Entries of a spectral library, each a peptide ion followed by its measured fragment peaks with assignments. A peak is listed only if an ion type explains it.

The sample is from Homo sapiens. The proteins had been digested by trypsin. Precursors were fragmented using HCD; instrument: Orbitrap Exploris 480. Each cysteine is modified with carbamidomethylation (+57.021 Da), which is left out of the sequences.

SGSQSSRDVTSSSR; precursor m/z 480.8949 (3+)
175.120	16	y1
216.099	11	SQ internal
232.093	10	b3
262.149	7	y2
349.183	8	y3
436.214	31	y4
497.752	22	y9++
537.265	44	y5
541.268	100	y10++
590.263	8	b12++
596.785	41	y11-NH3++
605.293	47	y11++
639.808	10	y12-H2O++
640.308	15	y12-NH3++
648.812	65	y12++
668.311	8	y13-H2O++
668.816	11	y13-NH3++
677.320	49	y13++
805.345	16	b8
Confidence in the match: 99%